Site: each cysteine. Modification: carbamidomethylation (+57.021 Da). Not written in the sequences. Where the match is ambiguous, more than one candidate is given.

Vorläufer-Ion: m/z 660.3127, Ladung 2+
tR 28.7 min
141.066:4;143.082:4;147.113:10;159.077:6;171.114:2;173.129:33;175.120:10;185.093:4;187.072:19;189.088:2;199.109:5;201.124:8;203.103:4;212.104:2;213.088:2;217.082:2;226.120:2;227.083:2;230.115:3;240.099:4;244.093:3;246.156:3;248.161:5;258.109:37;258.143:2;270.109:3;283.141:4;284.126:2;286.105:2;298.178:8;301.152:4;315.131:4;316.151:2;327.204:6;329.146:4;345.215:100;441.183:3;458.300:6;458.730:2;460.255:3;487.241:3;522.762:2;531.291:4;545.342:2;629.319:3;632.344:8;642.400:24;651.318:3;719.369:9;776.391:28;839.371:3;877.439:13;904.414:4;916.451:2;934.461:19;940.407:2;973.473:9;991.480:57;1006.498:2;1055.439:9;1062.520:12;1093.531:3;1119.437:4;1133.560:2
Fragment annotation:
175.120 y1 +R
246.156 y2 +A
460.255 y4 +DV
531.291 y5 +A
632.344 y6 +T
719.369 y7 +S
776.391 y8 +G
877.439 y9 +T
934.461 y10 +G
991.480 y11 +G
1062.520 y12 +A
1133.560 y13 +A
187.072 b2 +AD
258.109 b3 +A
329.146 b4 +A
916.451 y10-H2O
458.730 y10-H2O²⁺
973.473 y11-H2O
487.241 y11-H2O²⁺
522.762 y12-H2O²⁺
240.099 b3-H2O
159.077 a2
230.115 a3
301.152 a4
143.082 internal-AA
171.114 internal-VA
189.088 internal-ST
315.131 internal-DAAG
Peptide: ADAAGGTGSTADVAR (confident, 99%)
Modifications: none; Theoretical neutral mass: 1318.6113 Da; Mass error: -0.4 ppm; Intensity explained: 49%; Bond coverage: 12 of 14; Stretches of unproven order: A1-D2, D12-V13

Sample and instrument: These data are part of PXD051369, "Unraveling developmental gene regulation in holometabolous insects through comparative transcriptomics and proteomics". The sample derives from Bombyx mori. Proteins were cut into peptides with trypsin. How were the spectra acquired? On Orbitrap Exploris 480, using HCD.